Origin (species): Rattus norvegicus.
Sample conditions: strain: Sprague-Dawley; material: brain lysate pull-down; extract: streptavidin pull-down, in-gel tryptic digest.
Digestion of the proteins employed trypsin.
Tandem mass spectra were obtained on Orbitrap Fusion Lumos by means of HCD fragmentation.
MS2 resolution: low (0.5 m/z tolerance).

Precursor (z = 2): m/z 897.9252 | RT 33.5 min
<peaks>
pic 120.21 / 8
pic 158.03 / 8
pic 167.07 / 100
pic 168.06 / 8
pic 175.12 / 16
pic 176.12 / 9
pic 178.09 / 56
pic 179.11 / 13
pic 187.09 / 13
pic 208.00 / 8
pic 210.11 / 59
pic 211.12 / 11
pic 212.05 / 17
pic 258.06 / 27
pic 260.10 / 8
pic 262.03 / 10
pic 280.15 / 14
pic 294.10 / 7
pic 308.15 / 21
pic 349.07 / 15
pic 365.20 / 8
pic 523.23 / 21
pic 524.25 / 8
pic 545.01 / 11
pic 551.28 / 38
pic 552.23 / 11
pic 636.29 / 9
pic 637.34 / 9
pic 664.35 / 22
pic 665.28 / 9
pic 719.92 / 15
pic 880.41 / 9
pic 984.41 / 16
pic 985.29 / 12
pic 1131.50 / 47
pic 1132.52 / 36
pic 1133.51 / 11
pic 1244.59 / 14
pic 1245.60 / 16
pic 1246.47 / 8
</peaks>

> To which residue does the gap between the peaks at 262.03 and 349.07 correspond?
The residue matching the gap of 87.04 is serine (S), residue mass 87.03.

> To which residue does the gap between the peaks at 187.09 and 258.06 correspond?
The distance between the peaks is 70.97, which fits the residue mass of alanine (A), 71.04.

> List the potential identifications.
{"ADAVH[Carbamidomethyl]LFSGSQFESSR": 0.90}

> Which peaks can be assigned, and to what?
1131.50  y10
551.28  b5
1132.52  y10+i
258.06  b3
664.35  b6
523.23  a5
984.41  y9
175.12  y1
349.07  y3
719.92  y12^2
1244.59  y11
187.09  b2
985.29  y9+i
552.23  b5+i
262.03  y2
665.28  b6+i
636.29  a6
880.41  b8-H2O or y8-NH3
158.03  y1-NH3
120.21  imm F

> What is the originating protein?
ADAM metallopeptidase domain 22 (Adam22, A0A8I5Y6E8), residues 321 to 336 (not unique: other genes encoding it, 2).